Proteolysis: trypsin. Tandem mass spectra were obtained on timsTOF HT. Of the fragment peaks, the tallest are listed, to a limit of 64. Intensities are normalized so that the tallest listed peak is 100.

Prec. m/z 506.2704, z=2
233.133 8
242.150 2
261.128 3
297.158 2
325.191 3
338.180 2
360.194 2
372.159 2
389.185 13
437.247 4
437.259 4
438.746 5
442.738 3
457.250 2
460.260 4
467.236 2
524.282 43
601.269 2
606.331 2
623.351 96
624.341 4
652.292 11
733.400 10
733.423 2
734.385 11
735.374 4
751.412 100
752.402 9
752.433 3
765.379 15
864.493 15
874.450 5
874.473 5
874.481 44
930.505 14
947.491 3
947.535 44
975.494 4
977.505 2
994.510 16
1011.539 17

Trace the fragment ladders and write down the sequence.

With m/z 506.2704 and charge 2+, the precursor has a neutral mass of 1010.526 Da.

y ions in order from the C-terminus, measured from water plus a proton (19.018):
y2 338.180: +319.162 = maybe R + Y; order not shown
y3 437.247: +99.067 = V
y4 524.282: +87.035 = S
y5 623.351: +99.069 = V
y6 751.412: +128.061 = Q
y7 864.493: +113.081 = L/I
The gap from the last y ion to the whole peptide (MH+) is 147.04, which corresponds to M(+15.99)

b ions in order from the N-terminus, measured from a proton (1.007):
b2 261.128: +260.121 = maybe L/I + M(+15.99), or P + Y; order not shown
b3 389.185: +128.057 = Q

These singly charged ions give only part of the sequence: M[Oxidation]LQVSV<319.162>. L stands for leucine or isoleucine, which have the same mass.

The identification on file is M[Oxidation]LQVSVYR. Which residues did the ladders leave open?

319.162: YR, 319.164 by calculation
Whole peptide: calculated 1010.522 Da, measured 1010.526.

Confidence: near certain
Explained peaks: 233.13 = a2+ | 242.15 = internal LQ | 261.13 = b2+ | 338.18 = y2+ | 372.16 = b3-NH3+ | 389.19 = b3+ | 437.25 = y3+ | 524.28 = y4+ | 606.33 = y5-NH3+ | 623.35 = y5+ | 733.40 = y6-H2O+ | 734.39 = y6-NH3+ | 751.41 = y6+ | 864.49 = y7+